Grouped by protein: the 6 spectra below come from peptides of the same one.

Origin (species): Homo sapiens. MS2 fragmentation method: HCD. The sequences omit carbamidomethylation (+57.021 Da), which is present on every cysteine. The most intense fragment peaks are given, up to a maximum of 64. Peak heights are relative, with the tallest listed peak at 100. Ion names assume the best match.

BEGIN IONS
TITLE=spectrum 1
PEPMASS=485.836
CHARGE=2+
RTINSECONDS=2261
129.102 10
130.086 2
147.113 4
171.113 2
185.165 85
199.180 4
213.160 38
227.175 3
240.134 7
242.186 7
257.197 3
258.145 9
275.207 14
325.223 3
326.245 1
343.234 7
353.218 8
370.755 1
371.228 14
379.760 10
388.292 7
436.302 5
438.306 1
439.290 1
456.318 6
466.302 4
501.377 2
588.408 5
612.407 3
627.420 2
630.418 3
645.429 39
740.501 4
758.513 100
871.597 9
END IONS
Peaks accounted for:
- 147.113: y1
- 275.207: y2
- 388.292: y3
- 501.377: y4
- 588.408: y5
- 645.429: y6
- 758.513: y7
- 379.760: y7^2
- 871.597: y8
- 436.302: y8^2
- 213.160: b2
- 326.245: b3
- 129.102: y1-H2O
- 130.086: y1-NH3
- 257.197: y2-H2O
- 627.420: y6-H2O
- 740.501: y7-H2O
- 370.755: y7-H2O^2
- 185.165: a2
- 171.113: int. LG
- 199.180: int. IL-CO
- 227.175: int. IL
- 240.134: int. LGS-H2O
- 242.186: int. IK
- 258.145: int. LGS
- 371.228: int. ILGS
Likeliest peptide: VILGSIIKK
Reliability: 0.99

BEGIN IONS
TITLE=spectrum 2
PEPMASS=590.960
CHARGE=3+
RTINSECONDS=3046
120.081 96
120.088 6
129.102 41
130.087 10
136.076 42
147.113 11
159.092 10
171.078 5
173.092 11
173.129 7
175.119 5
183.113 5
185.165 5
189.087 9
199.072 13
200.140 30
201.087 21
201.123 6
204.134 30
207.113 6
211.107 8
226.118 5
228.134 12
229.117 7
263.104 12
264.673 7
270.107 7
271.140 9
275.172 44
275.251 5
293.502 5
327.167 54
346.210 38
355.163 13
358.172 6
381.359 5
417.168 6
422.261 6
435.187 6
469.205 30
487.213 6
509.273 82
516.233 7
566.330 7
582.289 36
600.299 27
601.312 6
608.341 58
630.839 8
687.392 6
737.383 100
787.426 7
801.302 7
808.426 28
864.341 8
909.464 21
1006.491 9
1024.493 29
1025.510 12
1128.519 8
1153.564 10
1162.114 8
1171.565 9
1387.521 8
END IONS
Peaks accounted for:
- 147.113: y1
- 204.134: y2
- 275.172: y3
- 346.210: y4
- 509.273: y5
- 608.341: y6
- 737.383: y7
- 808.426: y8
- 909.464: y9
- 1024.493: y10
- 1171.565: y11
- 487.213: b5
- 600.299: b6
- 129.102: y1-H2O
- 130.087: y1-NH3
- 1006.491: y10-H2O
- 199.072: b2-H2O
- 355.163: b4-H2O
- 469.205: b5-H2O
- 582.289: b6-H2O
- 189.087: a2
- 173.092: int. TA
- 200.140: int. NL-CO
- 201.087: int. AE
- 201.123: int. EV-CO
- 211.107: int. EV-H2O
- 228.134: int. NL
- 229.117: int. EV
- 263.104: int. FD
- 271.140: int. GVN
- 358.172: int. SGVN
- 435.187: int. FDTA
- 120.081: F immonium
- 136.076: Y immonium
Likeliest peptide: ESGVNLFDTAEVYAAGK
Reliability: 0.90

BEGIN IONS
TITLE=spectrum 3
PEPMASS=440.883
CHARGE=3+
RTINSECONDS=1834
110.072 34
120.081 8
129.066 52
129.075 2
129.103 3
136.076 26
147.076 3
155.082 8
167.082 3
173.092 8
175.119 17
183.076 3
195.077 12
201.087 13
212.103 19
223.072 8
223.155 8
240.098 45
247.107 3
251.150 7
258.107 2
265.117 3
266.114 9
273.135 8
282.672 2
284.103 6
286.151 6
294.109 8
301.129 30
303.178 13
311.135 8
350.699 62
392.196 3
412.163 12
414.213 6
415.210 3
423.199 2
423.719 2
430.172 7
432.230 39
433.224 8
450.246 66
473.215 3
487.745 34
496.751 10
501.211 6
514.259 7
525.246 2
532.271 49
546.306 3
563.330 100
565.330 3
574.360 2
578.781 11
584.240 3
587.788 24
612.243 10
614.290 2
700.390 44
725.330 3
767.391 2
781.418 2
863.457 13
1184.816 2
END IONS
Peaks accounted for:
- 175.119: y1
- 303.178: y2
- 450.246: y3
- 563.330: y4
- 700.390: y5
- 350.699: y5^2
- 863.457: y6
- 432.230: y6^2
- 496.751: y7^2
- 532.271: y8^2
- 258.107: b2
- 286.151: y2-NH3
- 433.224: y3-NH3
- 546.306: y4-NH3
- 423.719: y6-NH3^2
- 487.745: y7-H2O^2
- 587.788: y9-NH3^2
- 240.098: b2-H2O
- 311.135: b3-H2O
- 173.092: int. AE-CO
- 183.076: int. AE-H2O
- 201.087: int. AE
- 223.155: int. HL-CO
- 251.150: int. HL
- 273.135: int. YH-CO
- 301.129: int. YH
- 412.163: int. EYH-H2O
- 414.213: int. YHL
- 430.172: int. EYH
- 501.211: int. AEYH
- 110.072: H immonium
- 120.081: F immonium
- 136.076: Y immonium
Likeliest peptide: EQAEYHLFQR
Reliability: 0.99

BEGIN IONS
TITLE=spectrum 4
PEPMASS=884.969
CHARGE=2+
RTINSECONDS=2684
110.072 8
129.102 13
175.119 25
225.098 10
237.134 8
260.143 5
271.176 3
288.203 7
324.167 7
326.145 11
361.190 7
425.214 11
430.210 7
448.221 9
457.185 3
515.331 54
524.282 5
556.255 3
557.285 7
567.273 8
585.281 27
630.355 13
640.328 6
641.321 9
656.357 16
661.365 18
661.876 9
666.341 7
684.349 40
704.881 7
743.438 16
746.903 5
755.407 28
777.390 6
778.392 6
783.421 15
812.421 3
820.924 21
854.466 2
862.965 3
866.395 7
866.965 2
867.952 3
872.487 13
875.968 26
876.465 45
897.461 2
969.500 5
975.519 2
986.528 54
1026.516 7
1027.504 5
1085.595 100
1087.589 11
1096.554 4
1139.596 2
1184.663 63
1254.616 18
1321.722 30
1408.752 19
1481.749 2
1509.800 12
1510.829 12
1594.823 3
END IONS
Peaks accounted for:
- 175.119: y1
- 288.203: y2
- 515.331: y4
- 630.355: y5
- 743.438: y6
- 872.487: y7
- 986.528: y8
- 1085.595: y9
- 1184.663: y10
- 1321.722: y11
- 661.365: y11^2
- 1408.752: y12
- 704.881: y12^2
- 1509.800: y13
- 755.407: y13^2
- 820.924: y14^2
- 260.143: b2
- 361.190: b3
- 448.221: b4
- 585.281: b5
- 684.349: b6
- 783.421: b7
- 897.461: b8
- 1139.596: b10
- 1254.616: b11
- 1481.749: b13
- 1594.823: b14
- 271.176: y2-NH3
- 854.466: y7-H2O
- 969.500: y8-NH3
- 430.210: b4-H2O
- 567.273: b5-H2O
- 666.341: b6-H2O
- 557.285: a5
- 656.357: a6
- 875.968: parent-H2O^2
- 876.465: parent-NH3^2
- 225.098: int. SH
- 237.134: int. HV
- 324.167: int. SHV
- 326.145: int. TSH
- 425.214: int. TSHV
- 457.185: int. MTSH
- 110.072: H immonium
Likeliest peptide: KMTSHVVNEIDNILR
Reliability: 0.99

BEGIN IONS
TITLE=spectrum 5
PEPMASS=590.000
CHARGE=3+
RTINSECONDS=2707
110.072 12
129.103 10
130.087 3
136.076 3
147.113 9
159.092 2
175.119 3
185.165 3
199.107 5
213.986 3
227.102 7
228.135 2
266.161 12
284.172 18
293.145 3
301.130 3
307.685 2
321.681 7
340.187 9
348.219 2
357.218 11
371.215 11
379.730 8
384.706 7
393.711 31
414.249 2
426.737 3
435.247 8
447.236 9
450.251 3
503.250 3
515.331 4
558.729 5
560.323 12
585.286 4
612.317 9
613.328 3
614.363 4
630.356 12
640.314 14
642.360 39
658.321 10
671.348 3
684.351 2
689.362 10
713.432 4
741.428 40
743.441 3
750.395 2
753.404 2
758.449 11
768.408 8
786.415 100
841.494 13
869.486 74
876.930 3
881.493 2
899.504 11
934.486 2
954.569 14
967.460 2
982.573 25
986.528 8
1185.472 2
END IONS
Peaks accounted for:
- 147.113: y1
- 284.172: y2
- 447.236: y3
- 560.323: y4
- 689.362: y5
- 786.415: y6
- 393.711: y6^2
- 899.504: y7
- 450.251: y7^2
- 414.249: b3
- 642.360: b5
- 321.681: b5^2
- 741.428: b6
- 371.215: b6^2
- 869.486: b7
- 435.247: b7^2
- 982.573: b8
- 129.103: y1-H2O
- 130.087: y1-NH3
- 266.161: y2-H2O
- 671.348: y5-H2O
- 768.408: y6-H2O
- 384.706: y6-H2O^2
- 881.493: y7-H2O
- 426.737: b7-NH3^2
- 614.363: a5
- 713.432: a6
- 841.494: a7
- 954.569: a8
- 199.107: int. PE-CO
- 227.102: int. PE
- 228.135: int. VQ
- 301.130: int. YH
- 340.187: int. LPE
- 503.250: int. PELY
- 640.314: int. PELYH
- 110.072: H immonium
- 136.076: Y immonium
Likeliest peptide: REKVEVQLPELYHK
Reliability: 0.99

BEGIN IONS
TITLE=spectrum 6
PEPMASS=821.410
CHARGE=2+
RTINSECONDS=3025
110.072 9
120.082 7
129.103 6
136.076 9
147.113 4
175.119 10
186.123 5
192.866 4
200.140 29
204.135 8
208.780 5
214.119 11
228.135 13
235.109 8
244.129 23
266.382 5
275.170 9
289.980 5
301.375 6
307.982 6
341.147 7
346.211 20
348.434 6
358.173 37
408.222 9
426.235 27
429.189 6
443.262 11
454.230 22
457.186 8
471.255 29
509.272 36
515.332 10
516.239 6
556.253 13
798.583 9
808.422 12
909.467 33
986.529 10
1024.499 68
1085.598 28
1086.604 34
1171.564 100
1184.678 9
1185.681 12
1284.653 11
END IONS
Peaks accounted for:
- 147.113: y1
- 204.135: y2
- 275.170: y3
- 346.211: y4
- 509.272: y5
- 808.422: y8
- 909.467: y9
- 1024.499: y10
- 1171.564: y11
- 1284.653: y12
- 244.129: b3
- 358.173: b4
- 471.255: b5
- 129.103: y1-H2O
- 186.123: y2-H2O
- 341.147: b4-NH3
- 454.230: b5-NH3
- 443.262: a5
- 200.140: int. NL-CO
- 214.119: int. VN
- 228.135: int. NL
- 235.109: int. YA
- 120.082: F immonium
- 136.076: Y immonium
Likeliest peptide: SGVNLFDTAEVYAAGK
Reliability: 0.99
Probable second peptide in the scan: MTSHVVNEIDNILR, charge 2, m/z 820.93; its peaks: y1 175.119, b4 457.186, y4 515.332, b5 556.253, y8 986.529, y9 1085.598

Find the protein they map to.
Voltage-gated potassium channel subunit beta-1 (KCNAB1, Q14722).

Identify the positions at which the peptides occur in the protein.
ESGVNLFDTAEVYAAGK (130-146), SGVNLFDTAEVYAAGK (131-146), VILGSIIKK (149-157), EQAEYHLFQR (265-274), REKVEVQLPELYHK (274-287), KMTSHVVNEIDNILR (394-408).

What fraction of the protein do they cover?
64 out of 419 residues (15%).